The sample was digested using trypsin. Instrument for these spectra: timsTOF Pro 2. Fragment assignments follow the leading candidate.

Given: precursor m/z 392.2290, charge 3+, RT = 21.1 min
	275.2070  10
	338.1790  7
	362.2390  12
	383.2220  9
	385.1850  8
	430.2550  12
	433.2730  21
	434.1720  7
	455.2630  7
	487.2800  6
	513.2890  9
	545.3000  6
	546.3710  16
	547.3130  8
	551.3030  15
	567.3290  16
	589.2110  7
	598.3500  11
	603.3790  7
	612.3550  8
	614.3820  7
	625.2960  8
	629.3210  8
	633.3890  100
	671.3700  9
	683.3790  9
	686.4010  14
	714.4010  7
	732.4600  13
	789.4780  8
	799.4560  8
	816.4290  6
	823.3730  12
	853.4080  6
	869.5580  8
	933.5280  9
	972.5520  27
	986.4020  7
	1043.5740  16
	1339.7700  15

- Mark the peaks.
  633.3890 y6, 433.2730 y4, 1043.5740 y11-H2O, 732.4600 y7, 362.2390 y3, 275.2070 y2, 933.5280 y10, 629.3210 b7, 789.4780 y8

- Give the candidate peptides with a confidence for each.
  {"LQGSGVSLASKK": 0.99}

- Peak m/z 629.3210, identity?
  m/z 629.3210 is assigned as b7, that is, the first 7 residues (LQGSGVS), charge 1+.

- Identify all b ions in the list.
  b7.

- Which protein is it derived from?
  Neuroblast differentiation-associated protein AHNAK (AHNAK, Q09666), residues 5848 to 5859.

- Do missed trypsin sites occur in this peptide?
  The count is 1, after K11.